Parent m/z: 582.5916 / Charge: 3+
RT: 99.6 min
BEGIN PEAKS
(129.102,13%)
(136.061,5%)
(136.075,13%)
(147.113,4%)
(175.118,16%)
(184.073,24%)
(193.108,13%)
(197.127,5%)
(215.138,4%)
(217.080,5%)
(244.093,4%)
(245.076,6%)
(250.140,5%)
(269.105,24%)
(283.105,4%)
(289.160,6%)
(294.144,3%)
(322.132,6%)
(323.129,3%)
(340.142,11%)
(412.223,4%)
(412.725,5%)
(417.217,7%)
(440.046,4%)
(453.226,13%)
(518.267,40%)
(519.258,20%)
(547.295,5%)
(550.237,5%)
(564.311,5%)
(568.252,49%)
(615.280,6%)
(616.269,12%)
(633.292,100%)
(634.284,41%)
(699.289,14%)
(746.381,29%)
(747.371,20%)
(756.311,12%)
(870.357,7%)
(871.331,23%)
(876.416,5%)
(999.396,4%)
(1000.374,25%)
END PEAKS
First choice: HMALDMGN(deam)EIDTQNR (85%); else anything else (15%)
Modified residues: deamidation on N8 | Calculated mass: 1744.7509 Da | Mass error: +1.2 ppm | Matched intensity: 65% | Bond coverage: 13 of 14 | Neutral mass: 1744.753 Da | Residues the ladder does not order: H1-M2
Marked peaks: y1 at 175.12, int(DT) at 217.08, int(N(deam)E) at 245.08, b2 at 269.11, y2 at 289.16, b3-H2O at 322.13, b3 at 340.14, y3 at 417.22, b4 at 453.23, y4 at 518.27, b5-H2O at 550.24, b5 at 568.25, y5-H2O at 615.28, y5-NH3 at 616.27, y5 at 633.29, b6 at 699.29, y6 at 746.38, b7 at 756.31, b8 at 871.33, b9 at 1000.37

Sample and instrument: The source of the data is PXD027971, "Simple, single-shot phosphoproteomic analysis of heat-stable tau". Species in the dataset: Macaca mulatta and Rattus norvegicus. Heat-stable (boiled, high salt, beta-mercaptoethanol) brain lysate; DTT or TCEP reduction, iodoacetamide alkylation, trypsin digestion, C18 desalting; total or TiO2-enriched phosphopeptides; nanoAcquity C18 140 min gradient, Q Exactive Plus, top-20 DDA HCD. Recorded for this sample: material: dorsolateral prefrontal cortex; time: 7 years of age; age group: young; extract: heat-stable fraction, total lysate (unenriched). enzyme=trypsin.